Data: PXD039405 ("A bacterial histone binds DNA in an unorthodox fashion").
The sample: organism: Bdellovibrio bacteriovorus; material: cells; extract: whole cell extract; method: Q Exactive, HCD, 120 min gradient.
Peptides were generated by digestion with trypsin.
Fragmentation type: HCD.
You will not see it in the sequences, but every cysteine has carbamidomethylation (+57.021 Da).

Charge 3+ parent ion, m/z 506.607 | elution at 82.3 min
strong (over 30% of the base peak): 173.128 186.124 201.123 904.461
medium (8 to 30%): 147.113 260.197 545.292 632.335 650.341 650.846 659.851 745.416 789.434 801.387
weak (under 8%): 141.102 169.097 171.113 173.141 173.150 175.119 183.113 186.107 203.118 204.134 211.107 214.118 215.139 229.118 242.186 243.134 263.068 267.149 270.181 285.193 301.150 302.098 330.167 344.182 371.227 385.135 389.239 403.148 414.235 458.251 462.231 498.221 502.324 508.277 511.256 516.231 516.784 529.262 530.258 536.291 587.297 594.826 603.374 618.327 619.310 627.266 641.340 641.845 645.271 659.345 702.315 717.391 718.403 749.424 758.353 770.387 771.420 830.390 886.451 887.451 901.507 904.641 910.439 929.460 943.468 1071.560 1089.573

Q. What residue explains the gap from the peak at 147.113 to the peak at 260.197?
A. The two peaks differ by 113.084; this matches leucine or isoleucine (L/I), residue mass 113.084.

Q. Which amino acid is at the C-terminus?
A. Lysine, i.e. K.

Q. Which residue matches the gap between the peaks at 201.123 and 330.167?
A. The two peaks differ by 129.044; this matches glutamate (E), residue mass 129.043.

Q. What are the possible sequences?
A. SLEVGKN[Deamidated]GETLELK, firm, 99%

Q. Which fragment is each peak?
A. 147.113 = y_1; 173.128 = a_2; 183.113 = b_2-H2O; 186.124 = int(GK); 201.123 = b_2; 211.107 = int(EV-H2O); 215.139 = int(TL); 229.118 = int(EV); 242.186 = y_2-H2O; 243.134 = int(LE); 260.197 = y_2; 285.193 = int(VGK); 301.150 = int(GKN[Deamidated]); 302.098 = int(N[Deamidated]GE); 330.167 = b_3; 344.182 = int(ETL); 371.227 = y_3-H2O; 389.239 = y_3; 403.148 = int(N[Deamidated]GET); 414.235 = int(EVGK); 502.324 = y_4; 516.784 = y_9++; 536.291 = y_10-H2O++; 545.292 = y_10++; 594.826 = y_11++; 603.374 = y_5; 650.341 = y_12-H2O++; 650.846 = y_12-H2O++ isotope; 659.345 = y_12++; 659.851 = y_12++ isotope; 771.420 = y_7-H2O; 789.434 = y_7; 886.451 = y_8-H2O; 904.461 = y_8; 1071.560 = y_10-H2O; 1089.573 = y_10

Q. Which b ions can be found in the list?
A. b2 and b3.

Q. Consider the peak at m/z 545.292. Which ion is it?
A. The signal at m/z 545.292 is annotated y_10++: the last 10 residues (GKNGETLELK), charge 2+.

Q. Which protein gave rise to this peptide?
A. DUF2796 domain-containing protein (B9G79_13115, A0A1Z3NAG2, Bdellovibrio bacteriovorus), residues 152 to 165.

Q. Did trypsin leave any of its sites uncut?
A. Yes: after K6 (1 in all).